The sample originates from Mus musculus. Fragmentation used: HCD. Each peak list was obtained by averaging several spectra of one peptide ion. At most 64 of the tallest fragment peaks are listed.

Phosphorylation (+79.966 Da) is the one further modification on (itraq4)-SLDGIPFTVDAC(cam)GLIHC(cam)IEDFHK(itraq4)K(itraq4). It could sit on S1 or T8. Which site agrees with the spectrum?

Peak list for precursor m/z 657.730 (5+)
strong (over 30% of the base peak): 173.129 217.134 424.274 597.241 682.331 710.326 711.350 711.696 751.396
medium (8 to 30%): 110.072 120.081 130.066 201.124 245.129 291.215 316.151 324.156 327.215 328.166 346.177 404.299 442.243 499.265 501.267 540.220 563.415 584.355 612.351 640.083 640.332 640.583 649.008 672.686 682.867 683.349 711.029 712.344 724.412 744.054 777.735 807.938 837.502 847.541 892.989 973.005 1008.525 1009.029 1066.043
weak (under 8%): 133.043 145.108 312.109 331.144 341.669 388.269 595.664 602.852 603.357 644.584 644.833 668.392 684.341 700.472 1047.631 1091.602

The modification must be on S1, not on T8, to fit b3 at 540.220, b4 at 597.241 and b5 at 710.326. The residue carrying it is S1: (itraq4)-S(ph)LDGIPFTVDAC(cam)GLIHC(cam)IEDFHK(itraq4)K(itraq4).

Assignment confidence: 99%
Peaks accounted for: 710.326 (b5), 682.331 (a5), 751.396 (y9^2+), 217.134 (internal PF-28), 424.274 (y4^2+), 597.241 (b4), 173.129 (internal TV-28), 711.029 (y15^3+), 499.265 (b4-98), 682.867 (y8^2+), 540.220 (b3), 291.215 (y1), 120.081 (immonium F), 245.129 (internal PF), 328.166 (internal PFT-18), 777.735 (y17^3+), 612.351 (b5-98), 1066.043 (y15^2+), 807.938 (y10^2+), 892.989 (y12^2+), 110.072 (immonium H), 346.177 (internal PFT), 672.686 (y14^3+), 327.215 (b2-98), 1009.029 (y14^2+ isotope), 649.008 (y13^3+), 201.124 (internal TV), 973.005 (y13^2+), 744.054 (y16^3+), 442.243 (b3-98), 501.267 (y9^3+), 847.541 (y4), 563.415 (y2), 1008.525 (y14^2+), 316.151 (internal TVD), 145.108 (intact tag), 133.043 (immonium C(cam)), 331.144 (internal C(cam)GL), 700.472 (y3), 312.109 (b1), 1091.602 (y6), 603.357 (y7^2+ isotope), 602.852 (y7^2+), 595.664 (y12^3+)